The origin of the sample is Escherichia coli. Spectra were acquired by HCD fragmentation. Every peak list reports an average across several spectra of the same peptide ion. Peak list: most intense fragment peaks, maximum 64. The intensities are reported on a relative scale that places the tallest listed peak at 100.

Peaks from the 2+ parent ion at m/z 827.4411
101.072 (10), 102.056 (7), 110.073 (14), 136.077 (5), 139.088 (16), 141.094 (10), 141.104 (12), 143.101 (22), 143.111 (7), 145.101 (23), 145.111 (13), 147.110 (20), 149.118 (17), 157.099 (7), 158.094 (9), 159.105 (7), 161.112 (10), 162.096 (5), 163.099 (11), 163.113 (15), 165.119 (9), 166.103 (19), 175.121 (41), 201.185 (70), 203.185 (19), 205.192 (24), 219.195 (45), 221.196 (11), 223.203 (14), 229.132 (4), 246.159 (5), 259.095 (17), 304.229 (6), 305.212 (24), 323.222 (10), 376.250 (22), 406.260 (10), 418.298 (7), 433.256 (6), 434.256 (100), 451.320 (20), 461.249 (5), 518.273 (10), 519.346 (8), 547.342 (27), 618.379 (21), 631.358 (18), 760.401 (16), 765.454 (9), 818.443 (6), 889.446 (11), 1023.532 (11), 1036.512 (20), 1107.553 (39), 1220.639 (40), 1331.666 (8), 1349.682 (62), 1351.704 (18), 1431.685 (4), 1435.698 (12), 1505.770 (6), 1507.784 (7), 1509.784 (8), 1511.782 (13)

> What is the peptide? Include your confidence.
(itraq8)-EIAFEELGSQAR
Conf.: confident
Alternative assignments: none

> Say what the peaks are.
{"b1": 434.26, "y1": 175.12, "y11": 1220.64, "y10": 1107.55, "b2": 547.34, "cleaved tag": 305.21, "b3": 618.38, "y9": 1036.51, "y6": 631.36, "y7": 760.40, "y8": 889.45, "b6": 1023.53, "Q immonium": 101.07, "y5": 518.27, "a1": 406.26, "y1-NH3": 158.09, "b4": 765.45, "a2": 519.35, "E immonium": 102.06, "parent-H2O++": 818.44, "y2": 246.16, "y4": 461.25, "y2-NH3": 229.13}

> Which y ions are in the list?
y1, y2, y4, y5, y6, y7, y8, y9, y10 and y11.

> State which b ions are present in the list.
b1, b2, b3, b4 and b6.

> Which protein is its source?
UPF0145 protein YbjQ (ybjQ, P0A8C1), residues 59 to 70.